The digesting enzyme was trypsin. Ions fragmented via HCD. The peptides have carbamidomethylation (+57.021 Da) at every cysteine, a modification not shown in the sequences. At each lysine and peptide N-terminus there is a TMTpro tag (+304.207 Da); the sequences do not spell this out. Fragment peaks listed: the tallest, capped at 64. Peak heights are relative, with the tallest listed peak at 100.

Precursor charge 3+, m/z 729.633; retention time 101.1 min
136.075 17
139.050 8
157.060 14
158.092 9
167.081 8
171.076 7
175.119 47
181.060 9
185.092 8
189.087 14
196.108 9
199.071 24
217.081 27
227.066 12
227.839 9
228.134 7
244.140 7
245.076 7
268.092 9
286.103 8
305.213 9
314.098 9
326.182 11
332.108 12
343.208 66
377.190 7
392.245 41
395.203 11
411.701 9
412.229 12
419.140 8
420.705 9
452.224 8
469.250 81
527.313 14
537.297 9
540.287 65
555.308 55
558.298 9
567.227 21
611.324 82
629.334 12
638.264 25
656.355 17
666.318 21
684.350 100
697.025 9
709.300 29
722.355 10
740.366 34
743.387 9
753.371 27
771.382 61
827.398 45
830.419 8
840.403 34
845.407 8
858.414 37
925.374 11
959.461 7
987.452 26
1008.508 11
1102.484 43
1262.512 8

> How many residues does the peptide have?
It contains 17 residues.

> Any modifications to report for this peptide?
Yes. On the peptide: phosphorylation on S14.

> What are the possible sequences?
SYESSEDCSEAAGS[Phospho]PAR, 99%

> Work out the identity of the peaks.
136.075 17 imm. Y
139.050 8 ?
157.060 14 ?
158.092 9 y1-NH3
167.081 8 ?
171.076 7 ?
175.119 47 y1
181.060 9 ?
185.092 8 ?
189.087 14 internal ES-CO
196.108 9 ?
199.071 24 internal ES-H2O
217.081 27 internal ES
227.066 12 internal ED-H2O
227.839 9 ?
228.134 7 ?
244.140 7 ?
245.076 7 internal ED
268.092 9 ?
286.103 8 ?
305.213 9 tag ion
314.098 9 internal SED-H2O
326.182 11 y3-NH3
332.108 12 internal SED
343.208 66 y3
377.190 7 ?
392.245 41 b1
395.203 11 ?
411.701 9 ?
412.229 12 y4-H3PO4
419.140 8 internal SSED
420.705 9 ?
452.224 8 ?
469.250 81 y5-H3PO4
527.313 14 a2
537.297 9 b2-H2O
540.287 65 y6-H3PO4
555.308 55 b2
558.298 9 ?
567.227 21 y5
611.324 82 y7-H3PO4
629.334 12 ?
638.264 25 y6
656.355 17 a3
666.318 21 ?
684.350 100 b3
697.025 9 ?
709.300 29 y7
722.355 10 ?
740.366 34 y8-H3PO4
743.387 9 a4
753.371 27 b4-H2O
771.382 61 b4
827.398 45 y9-H3PO4
830.419 8 a5
840.403 34 b5-H2O
845.407 8 ?
858.414 37 b5
925.374 11 y9
959.461 7 a6
987.452 26 b6
1008.508 11 ?
1102.484 43 b7
1262.512 8 b8

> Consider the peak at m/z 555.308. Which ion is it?
m/z 555.308 is due to b2, that is, the first 2 residues (SY), charge 1+.

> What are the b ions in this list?
b1, b2, b3, b4, b5, b6, b7 and b8.